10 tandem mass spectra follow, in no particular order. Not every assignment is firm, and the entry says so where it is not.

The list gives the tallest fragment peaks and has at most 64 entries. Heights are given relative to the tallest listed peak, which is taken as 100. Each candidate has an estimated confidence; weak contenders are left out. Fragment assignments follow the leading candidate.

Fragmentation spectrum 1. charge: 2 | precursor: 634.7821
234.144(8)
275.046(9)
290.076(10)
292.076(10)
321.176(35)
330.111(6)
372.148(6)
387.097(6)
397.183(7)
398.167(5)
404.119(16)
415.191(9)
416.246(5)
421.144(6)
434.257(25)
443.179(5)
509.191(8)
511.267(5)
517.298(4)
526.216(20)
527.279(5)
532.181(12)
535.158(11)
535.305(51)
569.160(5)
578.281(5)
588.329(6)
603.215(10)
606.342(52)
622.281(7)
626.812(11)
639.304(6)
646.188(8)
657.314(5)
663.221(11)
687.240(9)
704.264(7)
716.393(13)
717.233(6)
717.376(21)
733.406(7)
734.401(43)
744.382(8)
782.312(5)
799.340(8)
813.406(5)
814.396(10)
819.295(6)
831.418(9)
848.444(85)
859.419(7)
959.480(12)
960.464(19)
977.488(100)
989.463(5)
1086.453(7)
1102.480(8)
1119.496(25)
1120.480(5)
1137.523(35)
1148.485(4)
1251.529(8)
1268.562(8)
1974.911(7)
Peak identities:
y(2)	234.144
internal-C(+57.02)E	290.076
b(2)	292.076
y(3)	321.176
internal-ENQ	372.148
internal-C(+57.02)EN	404.119
internal-NQAT	415.191
y(4)-H2O	416.246
y(4)	434.257
y(5)-H2O	517.298
internal-C(+57.02)ENQ	532.181
b(4)	535.158
y(5)	535.305
y(6)-H2O	588.329
y(6)	606.342
b(5)-NH3	646.188
b(5)	663.221
y(7)-H2O	716.393
b(6)-NH3	717.233
y(7)-NH3	717.376
y(7)	734.401
y(8)-NH3	831.418
y(8)	848.444
y(9)-H2O	959.480
y(9)-NH3	960.464
y(9)	977.488
y(10)-H2O	1119.496
y(10)-NH3	1120.480
y(10)	1137.523
parent	1268.562
ID: MC(+57.02)ENQATISSK
How sure: 0.99
Not ruled out: none
PTMs: carbamidomethylation on C2
From protein: Albumin (Alb, P07724)
Peptide ends: one end was not made by the enzyme
Order not fixed by the main ion series: S10-K11

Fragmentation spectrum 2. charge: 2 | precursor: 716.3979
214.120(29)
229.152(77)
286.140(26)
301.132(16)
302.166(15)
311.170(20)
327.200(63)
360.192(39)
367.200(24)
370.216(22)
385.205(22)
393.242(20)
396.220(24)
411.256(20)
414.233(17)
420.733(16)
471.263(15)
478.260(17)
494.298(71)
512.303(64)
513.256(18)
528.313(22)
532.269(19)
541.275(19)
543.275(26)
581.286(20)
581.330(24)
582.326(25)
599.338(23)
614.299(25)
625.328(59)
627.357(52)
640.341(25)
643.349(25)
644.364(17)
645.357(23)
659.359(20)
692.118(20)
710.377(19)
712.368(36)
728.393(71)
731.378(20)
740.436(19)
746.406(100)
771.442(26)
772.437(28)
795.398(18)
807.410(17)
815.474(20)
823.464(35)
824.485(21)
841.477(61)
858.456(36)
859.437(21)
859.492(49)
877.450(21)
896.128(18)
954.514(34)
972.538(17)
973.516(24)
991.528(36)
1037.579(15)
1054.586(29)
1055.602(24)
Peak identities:
b(2)	214.120
y(2)	229.152
internal-SIT	302.166
b(3)	327.200
y(3)	360.192
internal-SPLS	385.205
internal-PLSI	411.256
internal-PLSIT	512.303
b(6)-H2O	640.341
y(6)-H2O	643.349
b(7)	771.442
b(8)	858.456
b(9)-NH3	954.514
b(10)-H2O	1054.586
ID: NVIFSPLSITMPL
How sure: 0.98
Not ruled out: none
PTMs: none
From protein: Serine (or cysteine) peptidase inhibitor, clade A (alpha-1 antiproteinase, antitrypsin), member 16 (Serpina16, D3Z660)
Peptide ends: one end was not made by the enzyme
Order not fixed by the main ion series: N1-V2, F4-L7, I9-T10, P12-L13

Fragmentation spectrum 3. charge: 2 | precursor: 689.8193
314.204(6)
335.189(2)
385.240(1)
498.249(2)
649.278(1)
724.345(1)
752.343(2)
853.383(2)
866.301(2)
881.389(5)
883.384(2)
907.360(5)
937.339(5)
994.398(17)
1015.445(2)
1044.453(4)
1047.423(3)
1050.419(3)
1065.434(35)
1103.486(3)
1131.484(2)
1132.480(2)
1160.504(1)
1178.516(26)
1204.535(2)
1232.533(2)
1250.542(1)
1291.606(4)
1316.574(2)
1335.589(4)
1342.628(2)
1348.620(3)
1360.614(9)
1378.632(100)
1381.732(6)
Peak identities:
b(3)	314.204
y(3)	335.189
b(4)	385.240
y(4)	498.249
y(5)	649.278
b(8)	881.389
y(7)	907.360
y(8)	994.398
b(9)	1044.453
y(9)-H2O	1047.423
y(9)	1065.434
a(10)	1103.486
b(10)	1131.484
b(10) iso1	1132.480
y(10)-H2O	1160.504
y(10)	1178.516
a(11)	1204.535
b(11)	1232.533
y(11)	1291.606
parent	1378.632
ID: SLIASEEEYSTK with a sodium ion in place of a proton (+21.982 Da) (unlocalised)
How sure: 0.90
Not ruled out: none
From protein: Isoform 2 of Tropomyosin beta chain (Tpm2, P58774-2)

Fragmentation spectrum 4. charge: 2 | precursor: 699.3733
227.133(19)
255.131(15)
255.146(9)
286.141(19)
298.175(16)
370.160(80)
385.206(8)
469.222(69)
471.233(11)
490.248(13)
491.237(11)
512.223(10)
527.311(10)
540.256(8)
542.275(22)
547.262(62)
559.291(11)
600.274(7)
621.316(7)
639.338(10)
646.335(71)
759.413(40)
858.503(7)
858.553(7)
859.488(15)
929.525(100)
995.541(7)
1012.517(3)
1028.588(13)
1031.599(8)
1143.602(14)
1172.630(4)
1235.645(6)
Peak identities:
b(2)	255.131
y(2)-NH3	255.146
internal-DVA	286.141
b(3)	370.160
internal-DVAV	385.206
b(4)	469.222
y(4)	490.248
b(5)	540.256
y(5)	547.262
b(6)-H2O	621.316
b(6)	639.338
y(6)	646.335
y(7)	759.413
y(8)	858.503
y(9)	929.525
b(10)	995.541
y(10)	1028.588
y(11)	1143.602
ID: (+26.02)-DLDVAVLVGSMPR
How sure: 0.85
Not ruled out: none
PTMs: an acetaldehyde adduct on the N-terminus
From protein: Malate dehydrogenase, cytoplasmic (Mdh1, P14152)
Order not fixed by the main ion series: D1-L2, M11-R13

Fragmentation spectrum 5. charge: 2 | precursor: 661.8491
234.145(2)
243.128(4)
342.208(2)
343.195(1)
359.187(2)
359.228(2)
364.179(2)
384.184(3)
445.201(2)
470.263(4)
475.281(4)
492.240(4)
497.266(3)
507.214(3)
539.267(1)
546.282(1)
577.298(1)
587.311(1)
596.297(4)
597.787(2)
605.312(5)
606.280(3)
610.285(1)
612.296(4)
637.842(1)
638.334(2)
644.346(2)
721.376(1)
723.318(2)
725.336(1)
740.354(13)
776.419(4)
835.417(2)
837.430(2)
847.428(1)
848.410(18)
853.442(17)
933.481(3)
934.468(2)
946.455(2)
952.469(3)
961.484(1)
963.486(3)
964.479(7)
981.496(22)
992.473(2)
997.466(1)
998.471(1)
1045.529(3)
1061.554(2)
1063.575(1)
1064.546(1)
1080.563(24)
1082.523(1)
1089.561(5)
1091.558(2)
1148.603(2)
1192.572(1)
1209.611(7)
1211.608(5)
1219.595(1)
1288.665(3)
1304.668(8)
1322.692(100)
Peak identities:
y(2)	234.145
b(3)	342.208
b(4)	470.263
y(4)	475.281
internal-LQD(+21.98)L	492.240
internal-QLQD(+21.98)	507.214
y(10)-H2O^2	596.297
y(10)^2	605.312
y(5)	612.296
y(6)-NH3	723.318
y(6)	740.354
y(7)-H2O	835.417
b(7)	848.410
y(7)	853.442
b(8)	961.484
y(8)-H2O	963.486
y(8)-NH3	964.479
y(8)	981.496
a(9)	1061.554
y(9)	1080.563
b(9)	1089.561
y(10)-NH3	1192.572
y(10)	1209.611
parent	1322.692
ID: LEVQLQDLQSK with a sodium ion in place of a proton (+21.982 Da); the site is not settled
How sure: 0.90
Not ruled out: none
From protein: Myosin-11 (Myh11, O08638)

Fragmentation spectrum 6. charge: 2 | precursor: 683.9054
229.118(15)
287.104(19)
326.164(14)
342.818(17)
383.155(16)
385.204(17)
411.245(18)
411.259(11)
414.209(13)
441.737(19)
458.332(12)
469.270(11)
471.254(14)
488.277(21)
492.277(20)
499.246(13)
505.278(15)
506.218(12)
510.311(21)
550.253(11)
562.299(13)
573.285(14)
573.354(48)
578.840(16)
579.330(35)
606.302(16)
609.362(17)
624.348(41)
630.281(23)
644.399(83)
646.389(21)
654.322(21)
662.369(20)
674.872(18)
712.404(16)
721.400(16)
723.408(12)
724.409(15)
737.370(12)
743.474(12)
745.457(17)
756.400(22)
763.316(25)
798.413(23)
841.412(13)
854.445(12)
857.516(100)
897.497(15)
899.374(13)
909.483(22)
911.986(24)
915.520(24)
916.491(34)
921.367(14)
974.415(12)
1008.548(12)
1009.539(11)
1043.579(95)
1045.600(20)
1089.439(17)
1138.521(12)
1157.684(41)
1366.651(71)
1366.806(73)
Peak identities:
y(4)	458.332
b(4)	510.311
y(5)	573.354
y(10)^2	578.840
b(5)	624.348
y(6)	644.399
b(6)	723.408
y(7)	743.474
y(8)	857.516
b(8)	909.483
b(9)	1008.548
y(9)	1043.579
parent	1366.806
ID: PILWNVADVVIK
How sure: 0.99
Not ruled out: none
PTMs: none
From protein: Dolichyl-diphosphooligosaccharide--protein glycosyltransferase subunit 2 (Rpn2, Q9DBG6)
Peptide ends: one end was not made by the enzyme
Order not fixed by the main ion series: P1-I2, V10-K12

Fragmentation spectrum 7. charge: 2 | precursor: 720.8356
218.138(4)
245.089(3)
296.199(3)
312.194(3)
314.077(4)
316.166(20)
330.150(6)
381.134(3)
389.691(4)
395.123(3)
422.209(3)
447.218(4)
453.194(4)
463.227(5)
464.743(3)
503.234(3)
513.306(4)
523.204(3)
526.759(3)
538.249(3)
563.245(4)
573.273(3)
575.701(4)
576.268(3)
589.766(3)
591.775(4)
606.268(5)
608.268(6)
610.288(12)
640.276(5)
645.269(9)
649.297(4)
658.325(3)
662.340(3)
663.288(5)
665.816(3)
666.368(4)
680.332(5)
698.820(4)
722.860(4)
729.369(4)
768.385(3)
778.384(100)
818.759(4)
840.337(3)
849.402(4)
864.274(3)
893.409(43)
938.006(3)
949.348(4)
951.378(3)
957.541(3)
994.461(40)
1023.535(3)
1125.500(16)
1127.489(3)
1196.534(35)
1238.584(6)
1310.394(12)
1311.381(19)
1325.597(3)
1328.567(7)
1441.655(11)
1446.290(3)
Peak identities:
b(3)	316.166
y(8)^2	389.691
b(4)	447.218
y(5)	463.227
y(11)^2	563.245
y(12)-H2O^2	589.766
y(6)	610.288
b(6)-H2O	645.269
b(6)	663.288
y(8)	778.384
y(9)	893.409
y(10)	994.461
y(11)	1125.500
y(12)	1196.534
ID: IMAMTDPAFGSSGR
How sure: 0.99
Not ruled out: none
PTMs: none
From protein: F-box only protein 4 (Fbxo4, Q8CHQ0)
Order not fixed by the main ion series: I1-M2, P7-A8, G10-R14

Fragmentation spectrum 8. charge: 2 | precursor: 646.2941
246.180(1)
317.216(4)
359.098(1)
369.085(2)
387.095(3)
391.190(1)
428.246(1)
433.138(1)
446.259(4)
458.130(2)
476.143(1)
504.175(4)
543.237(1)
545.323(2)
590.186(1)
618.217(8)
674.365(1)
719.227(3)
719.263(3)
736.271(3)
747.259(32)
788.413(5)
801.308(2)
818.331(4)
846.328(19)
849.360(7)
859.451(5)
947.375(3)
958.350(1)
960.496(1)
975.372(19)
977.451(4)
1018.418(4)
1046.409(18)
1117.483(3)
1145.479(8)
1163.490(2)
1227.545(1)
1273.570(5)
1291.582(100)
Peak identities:
y(2)	246.180
y(3)	317.216
y(4)-H2O	428.246
b(4)	433.138
y(4)	446.259
b(5)	504.175
y(5)	545.323
b(6)	618.217
y(6)	674.365
a(7)	719.263
b(7)	747.259
y(7)	788.413
a(8)	818.331
b(8)	846.328
y(8)	859.451
a(9)	947.375
b(9)-NH3	958.350
y(9)	960.496
b(9)	975.372
a(10)	1018.418
b(10)	1046.409
a(11)	1117.483
b(11)	1145.479
parent	1291.582
ID: M(+15.99)DS(-18.01)TANEVEAVK
How sure: 0.45
Not ruled out: M(+15.99)D(-18.01)STANEVEAVK (0.40)
From protein: Protein disulfide-isomerase (P4hb, P09103)

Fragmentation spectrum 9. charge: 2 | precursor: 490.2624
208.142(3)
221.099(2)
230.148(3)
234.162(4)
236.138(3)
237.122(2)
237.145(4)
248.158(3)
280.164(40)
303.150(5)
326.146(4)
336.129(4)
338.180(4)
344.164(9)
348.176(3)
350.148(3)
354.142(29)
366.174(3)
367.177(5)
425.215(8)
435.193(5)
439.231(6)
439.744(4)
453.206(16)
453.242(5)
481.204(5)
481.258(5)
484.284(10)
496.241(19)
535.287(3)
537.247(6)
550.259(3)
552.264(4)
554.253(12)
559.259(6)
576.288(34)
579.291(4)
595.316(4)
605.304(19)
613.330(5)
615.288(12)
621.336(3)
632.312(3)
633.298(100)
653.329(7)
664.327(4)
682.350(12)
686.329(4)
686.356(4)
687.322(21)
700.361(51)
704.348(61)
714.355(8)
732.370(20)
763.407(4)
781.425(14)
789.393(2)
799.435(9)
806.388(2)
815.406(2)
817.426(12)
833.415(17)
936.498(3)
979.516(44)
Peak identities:
y(2)-H2O	230.148
y(2)	248.158
b(3)	280.164
internal-SEH-H2O	336.129
internal-HVT	338.180
internal-SEH	354.142
internal-EHV	366.174
y(8)-H2O^2	439.744
internal-VSEH	453.206
parent-H2O^2	481.258
y(4)	484.284
b(5)	496.241
internal-PVSEH	550.259
y(5)-H2O	595.316
a(6)	605.304
y(5)	613.330
b(6)-H2O	615.288
b(6)	633.298
y(6)-H2O	682.350
y(6)	700.361
b(7)-H2O	714.355
b(7)	732.370
y(7)-H2O	781.425
y(7)	799.435
b(8)-H2O	815.406
b(8)	833.415
parent	979.516
ID: T(-18.01)PVSEHVTK
How sure: 0.30
Not ruled out: TPVS(-18.01)EHVTK (0.20)

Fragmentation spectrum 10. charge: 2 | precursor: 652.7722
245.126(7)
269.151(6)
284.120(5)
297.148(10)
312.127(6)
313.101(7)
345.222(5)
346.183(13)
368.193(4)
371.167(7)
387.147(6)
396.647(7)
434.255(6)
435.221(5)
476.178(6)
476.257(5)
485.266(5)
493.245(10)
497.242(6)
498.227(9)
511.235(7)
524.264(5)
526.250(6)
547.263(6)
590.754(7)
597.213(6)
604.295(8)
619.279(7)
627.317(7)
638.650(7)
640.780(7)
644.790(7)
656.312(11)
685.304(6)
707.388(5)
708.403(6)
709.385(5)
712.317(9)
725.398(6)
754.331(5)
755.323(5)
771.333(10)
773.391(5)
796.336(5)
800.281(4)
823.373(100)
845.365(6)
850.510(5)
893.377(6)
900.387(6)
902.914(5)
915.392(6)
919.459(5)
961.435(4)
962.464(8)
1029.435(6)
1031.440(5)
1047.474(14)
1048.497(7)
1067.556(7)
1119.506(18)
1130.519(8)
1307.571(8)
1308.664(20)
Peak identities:
y(3)	346.183
b(4)-H2O	387.147
y(4)	493.245
y(5)	656.312
y(6)	771.333
y(7)	900.387
y(8)	1029.435
ID: SSTEEDYFGNR
How sure: 0.90
Not ruled out: none
PTMs: none
From protein: 4930432K09Rik protein (Prr27, Q3SYJ2)
Peptide ends: one end was not made by the enzyme
Order not fixed by the main ion series: S1-T3, G9-R11

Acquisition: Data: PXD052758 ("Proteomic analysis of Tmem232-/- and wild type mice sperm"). Species sampled: Mus musculus. The digest was prepared with trypsin. Instrument for these spectra: timsTOF Pro. These are deconvoluted peaks, so an ion of higher charge, the precursor included, can appear at its 1+ m/z.